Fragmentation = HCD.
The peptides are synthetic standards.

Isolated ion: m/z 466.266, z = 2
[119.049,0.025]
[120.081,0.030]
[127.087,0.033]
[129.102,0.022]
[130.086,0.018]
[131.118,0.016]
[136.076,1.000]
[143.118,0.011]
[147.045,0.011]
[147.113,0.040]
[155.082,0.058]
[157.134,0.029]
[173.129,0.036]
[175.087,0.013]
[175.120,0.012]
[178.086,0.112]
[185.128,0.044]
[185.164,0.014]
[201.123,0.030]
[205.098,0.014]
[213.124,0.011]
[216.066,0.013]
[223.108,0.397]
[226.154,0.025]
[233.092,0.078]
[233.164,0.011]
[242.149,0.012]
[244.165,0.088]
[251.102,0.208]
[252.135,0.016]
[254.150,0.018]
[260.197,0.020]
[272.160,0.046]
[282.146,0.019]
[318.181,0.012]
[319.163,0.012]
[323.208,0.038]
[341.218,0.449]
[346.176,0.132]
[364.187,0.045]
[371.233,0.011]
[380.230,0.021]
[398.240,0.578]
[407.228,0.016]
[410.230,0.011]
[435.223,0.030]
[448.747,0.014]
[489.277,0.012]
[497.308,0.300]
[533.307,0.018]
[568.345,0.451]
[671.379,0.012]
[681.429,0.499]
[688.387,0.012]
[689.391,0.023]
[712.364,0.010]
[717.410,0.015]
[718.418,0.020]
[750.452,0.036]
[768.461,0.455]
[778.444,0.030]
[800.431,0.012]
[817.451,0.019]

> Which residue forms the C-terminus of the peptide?
It is lysine (K).

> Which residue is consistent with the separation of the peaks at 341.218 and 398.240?
Gap 57.022: glycine (G), residue mass 57.021.

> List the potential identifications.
{"YSLAVGPPK": "99%"}

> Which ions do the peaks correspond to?
127.087 -> int. GP-CO; 129.102 -> y1-H2O; 130.086 -> y1-NH3; 136.076 -> imm Y; 147.113 -> y1; 155.082 -> int. GP; 157.134 -> int. LA-CO; 173.129 -> int. SL-CO; 185.128 -> int. LA; 201.123 -> int. SL; 223.108 -> a2; 226.154 -> y2-H2O; 233.092 -> b2-H2O; 244.165 -> y2; 251.102 -> b2; 252.135 -> int. GPP; 254.150 -> int. VGP; 272.160 -> int. SLA; 323.208 -> y3-H2O; 341.218 -> y3; 346.176 -> b3-H2O; 364.187 -> b3; 380.230 -> y4-H2O; 398.240 -> y4; 407.228 -> a4; 435.223 -> b4; 497.308 -> y5; 568.345 -> y6; 681.429 -> y7; 750.452 -> y8-H2O; 768.461 -> y8

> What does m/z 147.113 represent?
Peak at m/z 147.113, assigned y1: the last residue (K), charge 1+.

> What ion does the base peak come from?
Identity of m/z 136.076: imm Y - the immonium ion of tyrosine.

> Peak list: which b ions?
b2, b3 and b4.